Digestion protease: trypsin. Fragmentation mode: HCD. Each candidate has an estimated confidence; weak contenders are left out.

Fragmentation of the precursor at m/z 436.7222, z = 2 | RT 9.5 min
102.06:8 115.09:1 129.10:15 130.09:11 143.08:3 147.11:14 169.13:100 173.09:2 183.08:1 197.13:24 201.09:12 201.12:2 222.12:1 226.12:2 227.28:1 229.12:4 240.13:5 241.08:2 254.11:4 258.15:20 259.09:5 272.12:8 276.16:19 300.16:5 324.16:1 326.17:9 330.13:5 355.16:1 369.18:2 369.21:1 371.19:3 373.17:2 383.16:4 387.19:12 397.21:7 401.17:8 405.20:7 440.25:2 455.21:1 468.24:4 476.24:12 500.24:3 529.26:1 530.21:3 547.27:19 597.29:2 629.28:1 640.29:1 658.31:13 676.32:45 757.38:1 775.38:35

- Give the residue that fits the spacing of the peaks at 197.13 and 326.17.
  The step is 129.04; glutamate (E) has residue mass 129.04 and matches it.

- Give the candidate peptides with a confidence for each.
  PVEAAEEK
Reliability: 99%

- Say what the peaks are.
  imm. E 102.06
int AA-CO 115.09
y1-H2O 129.10
y1-NH3 130.09
int AA 143.08
y1 147.11
a2 169.13
int EA-CO 173.09
int EA-H2O 183.08
b2 197.13
int EA 201.09
int VE-CO 201.12
int VE 229.12
int EE-H2O 241.08
int EAA-H2O 254.11
y2-H2O 258.15
int EE 259.09
int EAA 272.12
y2 276.16
int VEA 300.16
b3 326.17
int AEE 330.13
a4 369.21
int VEAA 371.19
y3-H2O 387.19
b4 397.21
int EAAE 401.17
y3 405.20
a5 440.25
b5 468.24
y4 476.24
y5-H2O 529.26
y5 547.27
b6 597.29
y6-H2O 658.31
y6 676.32
y7-H2O 757.38
y7 775.38

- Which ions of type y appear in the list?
  y1, y2, y3, y4, y5, y6 and y7.

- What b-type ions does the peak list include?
  b2, b3, b4, b5 and b6.